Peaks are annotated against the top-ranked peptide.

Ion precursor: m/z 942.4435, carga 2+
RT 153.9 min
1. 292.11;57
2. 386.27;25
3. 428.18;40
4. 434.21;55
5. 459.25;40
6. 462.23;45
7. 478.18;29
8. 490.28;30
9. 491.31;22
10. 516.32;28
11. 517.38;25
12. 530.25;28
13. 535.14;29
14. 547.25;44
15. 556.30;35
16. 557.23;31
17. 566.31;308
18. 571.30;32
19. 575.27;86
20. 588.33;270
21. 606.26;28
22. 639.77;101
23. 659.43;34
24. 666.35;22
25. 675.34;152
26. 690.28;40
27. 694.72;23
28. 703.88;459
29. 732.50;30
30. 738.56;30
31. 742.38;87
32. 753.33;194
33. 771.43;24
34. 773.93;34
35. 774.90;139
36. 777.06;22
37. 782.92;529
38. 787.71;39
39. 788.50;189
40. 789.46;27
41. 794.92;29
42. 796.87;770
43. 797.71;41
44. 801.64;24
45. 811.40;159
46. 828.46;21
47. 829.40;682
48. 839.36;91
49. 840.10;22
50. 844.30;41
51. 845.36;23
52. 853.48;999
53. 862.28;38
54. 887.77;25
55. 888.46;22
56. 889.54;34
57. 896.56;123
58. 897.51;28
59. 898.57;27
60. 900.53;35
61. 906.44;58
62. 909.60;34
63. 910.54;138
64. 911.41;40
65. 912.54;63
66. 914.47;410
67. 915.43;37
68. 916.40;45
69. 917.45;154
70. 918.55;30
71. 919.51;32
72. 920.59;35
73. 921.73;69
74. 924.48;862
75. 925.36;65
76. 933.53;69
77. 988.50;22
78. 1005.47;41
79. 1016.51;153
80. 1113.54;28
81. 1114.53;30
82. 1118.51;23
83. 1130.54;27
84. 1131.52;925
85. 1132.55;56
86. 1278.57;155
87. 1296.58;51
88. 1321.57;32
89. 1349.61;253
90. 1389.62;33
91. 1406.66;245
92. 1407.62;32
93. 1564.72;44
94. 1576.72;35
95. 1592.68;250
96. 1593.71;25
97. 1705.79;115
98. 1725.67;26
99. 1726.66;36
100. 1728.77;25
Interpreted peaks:
292.11 → y2 +LC(cam)
478.18 → y3 +W
535.14 → y4 +G
606.26 → y5 +A
753.33 → y6 +F
1296.58 → y11
386.27 → b1 +(tmt)-R
588.33 → b3 +SD
659.43 → b4 +A
788.50 → b5 +E
917.45 → b6 +E
1016.51 → b7 +V
1131.52 → b8 +D
566.31 → b8++
1278.57 → b9 +F
639.77 → b9++
1349.61 → b10 +A
675.34 → b10++
1406.66 → b11 +G
703.88 → b11++
1592.68 → b12 +W
796.87 → b12++
1705.79 → b13 +L
853.48 → b13++
571.30 → b3-NH3
771.43 → b5-NH3
900.53 → b6-NH3
1113.54 → b8-H2O
1114.53 → b8-NH3
1389.62 → b11-NH3
889.54 → a6
988.50 → a7
1564.72 → a12
933.53 → precursor-H2O++
789.46 → b5 isotope
918.55 → b6 isotope
1132.55 → b8 isotope
1407.62 → b11 isotope
1593.71 → b12 isotope
Candidates, best first:
- (tmt)-RSDAEEVDFAGWLC(cam) (confidence 99%)
Molecular formula: C79[13C]4H123N20[15N]O27S; Theoretical neutral mass: 1882.8723 Da; Explained intensity: 56%; Backbone bonds with an ion: 12 of 13; From protein: Dual specificity mitogen-activated protein kinase kinase 1 (MAP2K1, Q02750); Position in protein: 363-376; Measured neutral mass: 1882.872 Da; Cleavage: one end was not made by the enzyme

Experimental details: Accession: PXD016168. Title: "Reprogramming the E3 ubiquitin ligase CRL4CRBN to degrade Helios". The analysed material came from Homo sapiens. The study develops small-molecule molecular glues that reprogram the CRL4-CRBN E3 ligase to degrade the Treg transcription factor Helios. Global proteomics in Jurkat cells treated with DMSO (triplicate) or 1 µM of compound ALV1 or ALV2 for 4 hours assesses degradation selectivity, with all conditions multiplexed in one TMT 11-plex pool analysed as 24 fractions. Proteins were digested with trypsin. These are CID spectra acquired on Orbitrap Fusion Lumos. Expect fragment mass errors of up to 0.5 m/z.